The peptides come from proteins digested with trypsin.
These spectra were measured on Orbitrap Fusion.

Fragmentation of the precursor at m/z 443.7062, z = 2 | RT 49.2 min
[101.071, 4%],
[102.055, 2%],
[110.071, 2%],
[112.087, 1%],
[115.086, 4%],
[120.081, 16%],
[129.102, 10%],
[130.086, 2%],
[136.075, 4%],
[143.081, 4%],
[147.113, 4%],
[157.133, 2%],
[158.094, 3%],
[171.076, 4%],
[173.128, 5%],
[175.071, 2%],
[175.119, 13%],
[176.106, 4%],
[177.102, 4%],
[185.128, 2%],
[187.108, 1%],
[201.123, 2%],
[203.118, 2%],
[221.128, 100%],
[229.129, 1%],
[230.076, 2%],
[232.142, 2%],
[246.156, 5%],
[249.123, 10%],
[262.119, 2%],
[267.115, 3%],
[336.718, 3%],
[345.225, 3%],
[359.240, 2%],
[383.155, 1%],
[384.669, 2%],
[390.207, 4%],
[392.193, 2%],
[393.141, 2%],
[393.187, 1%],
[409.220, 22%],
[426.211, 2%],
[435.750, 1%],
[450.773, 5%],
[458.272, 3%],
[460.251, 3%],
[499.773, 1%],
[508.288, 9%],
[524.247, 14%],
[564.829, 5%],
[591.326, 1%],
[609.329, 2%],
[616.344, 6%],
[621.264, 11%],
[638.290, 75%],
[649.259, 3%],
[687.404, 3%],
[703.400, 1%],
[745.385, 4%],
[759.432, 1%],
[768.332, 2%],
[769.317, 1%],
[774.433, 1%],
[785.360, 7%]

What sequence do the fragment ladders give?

The precursor sits at m/z 443.7062 with charge 2+, so the neutral mass is 885.398 Da.

y-ion ladder, read starting at the C-terminus, from H2O plus a proton (19.018):
y1 175.119: +156.101 = R
y2 246.156: +71.037 = A
y3 409.220: +163.064 = Y
y4 524.247: +115.027 = D
y5 638.290: +114.043 = N
y6 785.360: +147.070 = F
End of the y ladder to MH+: 101.05 = T

Match = TFNDYAR, mass (calc.) = 885.398 Da.

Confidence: almost certain
Fragment ions:
imm(R-NH3)	112.087
imm(F)	120.081
imm(Y)	136.075
y1-NH3	158.094
y1	175.119
a2	221.128
y2-NH3	229.129
internal ND	230.076
y2	246.156
b2	249.123
internal FN	262.119
y6-NH3++	384.669
y3-NH3	392.193
internal NDY	393.141
y6++	393.187
y3	409.220
y4	524.247
y5-NH3	621.264
y5	638.290
y6-NH3	768.332
y6	785.360